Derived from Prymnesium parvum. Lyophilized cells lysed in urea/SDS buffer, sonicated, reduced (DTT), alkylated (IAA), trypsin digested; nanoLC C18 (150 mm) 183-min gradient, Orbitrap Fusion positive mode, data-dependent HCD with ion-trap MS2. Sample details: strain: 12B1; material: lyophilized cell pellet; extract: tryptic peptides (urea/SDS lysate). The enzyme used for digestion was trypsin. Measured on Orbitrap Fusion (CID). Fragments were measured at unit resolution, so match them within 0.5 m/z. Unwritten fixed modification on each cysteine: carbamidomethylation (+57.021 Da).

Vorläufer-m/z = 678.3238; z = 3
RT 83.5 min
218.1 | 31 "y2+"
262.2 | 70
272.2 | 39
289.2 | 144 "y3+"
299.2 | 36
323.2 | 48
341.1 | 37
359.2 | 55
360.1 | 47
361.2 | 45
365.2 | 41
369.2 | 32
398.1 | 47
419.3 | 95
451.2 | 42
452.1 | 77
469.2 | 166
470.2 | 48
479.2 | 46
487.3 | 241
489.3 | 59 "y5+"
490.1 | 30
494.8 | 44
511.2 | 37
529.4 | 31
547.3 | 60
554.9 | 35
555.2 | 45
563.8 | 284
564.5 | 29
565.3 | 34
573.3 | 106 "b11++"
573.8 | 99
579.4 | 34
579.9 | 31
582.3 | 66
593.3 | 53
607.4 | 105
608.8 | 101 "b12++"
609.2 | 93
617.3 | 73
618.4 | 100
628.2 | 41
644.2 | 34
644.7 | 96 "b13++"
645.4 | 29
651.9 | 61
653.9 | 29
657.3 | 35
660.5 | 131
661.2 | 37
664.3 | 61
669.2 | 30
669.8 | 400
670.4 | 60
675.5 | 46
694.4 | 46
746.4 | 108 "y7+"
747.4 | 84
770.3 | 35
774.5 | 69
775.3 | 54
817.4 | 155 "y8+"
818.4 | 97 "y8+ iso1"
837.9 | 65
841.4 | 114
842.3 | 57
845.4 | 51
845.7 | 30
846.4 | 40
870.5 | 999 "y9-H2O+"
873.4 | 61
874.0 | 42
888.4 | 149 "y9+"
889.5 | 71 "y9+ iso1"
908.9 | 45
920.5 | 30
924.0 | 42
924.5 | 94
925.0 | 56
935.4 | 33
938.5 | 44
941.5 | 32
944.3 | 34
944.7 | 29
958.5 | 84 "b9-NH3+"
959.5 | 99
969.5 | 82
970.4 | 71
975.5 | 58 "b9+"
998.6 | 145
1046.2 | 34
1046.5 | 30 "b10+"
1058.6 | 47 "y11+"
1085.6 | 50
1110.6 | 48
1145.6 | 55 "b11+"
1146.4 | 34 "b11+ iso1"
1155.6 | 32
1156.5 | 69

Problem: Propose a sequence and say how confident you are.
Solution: SVSDEEQTVAVAAEQEAAAK
Chance of being right: 99%
Also possible: none close

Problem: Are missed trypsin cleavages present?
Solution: Count: 0.

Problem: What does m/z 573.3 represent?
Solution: The signal at m/z 573.3 is annotated b11++: the first 11 residues (SVSDEEQTVAV), charge 2+.